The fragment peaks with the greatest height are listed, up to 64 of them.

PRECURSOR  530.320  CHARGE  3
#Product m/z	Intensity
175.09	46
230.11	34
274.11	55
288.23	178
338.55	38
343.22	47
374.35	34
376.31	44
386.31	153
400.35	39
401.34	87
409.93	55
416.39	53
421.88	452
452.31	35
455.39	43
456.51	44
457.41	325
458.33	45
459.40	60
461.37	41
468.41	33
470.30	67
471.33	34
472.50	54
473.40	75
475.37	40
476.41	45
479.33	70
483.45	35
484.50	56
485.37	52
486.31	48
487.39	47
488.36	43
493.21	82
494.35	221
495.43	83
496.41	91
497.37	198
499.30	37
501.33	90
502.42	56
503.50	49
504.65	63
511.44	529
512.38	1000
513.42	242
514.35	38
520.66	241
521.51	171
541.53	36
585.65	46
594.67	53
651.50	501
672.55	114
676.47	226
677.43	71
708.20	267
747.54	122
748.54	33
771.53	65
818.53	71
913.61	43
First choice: [TMT6plex]-IPTMVAAFQLIR
ID confidence: 99%
Alternatives: -
Modifications: a TMT 6/10/11-plex tag on the N-terminus
Observed mass: 1587.938 Da
Order not shown by the fragments: P2-T3, F8-Q9
Peak annotations:
512.38  y4-NH3
511.44  y4-H2O
651.50  b10²⁺
421.88  b6²⁺
457.41  b7²⁺
708.20  b11²⁺
676.47  y5
288.23  y2
386.31  b5²⁺
747.54  y6
672.55  b4
401.34  y3
677.43  y5 iso1
818.53  y7
771.53  b5
459.40  y8²⁺
409.93  y7²⁺
343.22  b1
175.09  y1
913.61  b7
541.53  b3
374.35  y6²⁺
748.54  y6 iso1

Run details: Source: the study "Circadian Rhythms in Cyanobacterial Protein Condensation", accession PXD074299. Sampled organism(s): Synechococcus elongatus PCC 7942 = FACHB-805. Conditions of this sample: strain: PCC 7942; time: dusk; extract: soluble supernatant fraction. Proteolysis was carried out with trypsin. Instrument: Orbitrap Fusion Lumos (fragmentation by CID). The fragment scans are low resolution (about ±0.5 m/z).